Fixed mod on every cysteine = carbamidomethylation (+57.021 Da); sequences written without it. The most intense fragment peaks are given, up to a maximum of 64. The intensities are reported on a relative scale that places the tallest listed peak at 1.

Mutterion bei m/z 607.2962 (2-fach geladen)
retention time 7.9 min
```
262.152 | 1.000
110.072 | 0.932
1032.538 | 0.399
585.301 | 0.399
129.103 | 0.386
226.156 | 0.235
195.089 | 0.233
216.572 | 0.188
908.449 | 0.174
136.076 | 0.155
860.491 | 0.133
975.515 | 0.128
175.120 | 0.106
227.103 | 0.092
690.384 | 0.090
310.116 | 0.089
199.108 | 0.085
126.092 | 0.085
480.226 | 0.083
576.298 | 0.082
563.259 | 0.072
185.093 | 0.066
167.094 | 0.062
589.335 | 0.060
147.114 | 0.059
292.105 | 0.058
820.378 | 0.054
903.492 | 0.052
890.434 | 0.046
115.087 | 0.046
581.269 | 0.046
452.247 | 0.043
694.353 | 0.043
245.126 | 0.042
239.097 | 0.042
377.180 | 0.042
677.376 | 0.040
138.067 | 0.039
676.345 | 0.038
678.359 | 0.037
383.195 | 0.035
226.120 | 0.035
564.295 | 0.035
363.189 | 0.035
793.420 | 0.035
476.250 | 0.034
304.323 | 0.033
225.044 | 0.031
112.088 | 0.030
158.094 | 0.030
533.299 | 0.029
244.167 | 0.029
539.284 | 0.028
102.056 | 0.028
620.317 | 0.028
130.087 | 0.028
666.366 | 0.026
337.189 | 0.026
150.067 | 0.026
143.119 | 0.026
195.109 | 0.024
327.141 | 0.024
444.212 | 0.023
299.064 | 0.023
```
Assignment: HGDK(mal)TIVDSR, very strong
Modified residues: malonylation on K4
Calculated mass: 1212.5735 Da
Error: +3.6 ppm
Interpreted peaks:
m/z 262.152: y2
m/z 110.072: Imm-H
m/z 195.089: b2
m/z 175.120: y1
m/z 690.384: y6
m/z 310.116: b3
m/z 167.094: a2
m/z 589.335: y5
m/z 292.105: b3-H2O
m/z 245.126: y2-NH3
m/z 377.180: y3
m/z 476.250: y4
m/z 112.088: Imm-R-NH3
m/z 158.094: y1-NH3

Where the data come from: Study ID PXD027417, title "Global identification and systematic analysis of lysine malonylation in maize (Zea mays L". Taxon: Zea mays. The sample: strain: Qingnong-11; material: young leaves; time: four-leaf stage; setting: greenhouse, 25 °C; extract: anti-malonyllysine antibody enrichment of tryptic peptides. Protease used: trypsin. These are HCD spectra acquired on Q Exactive Plus.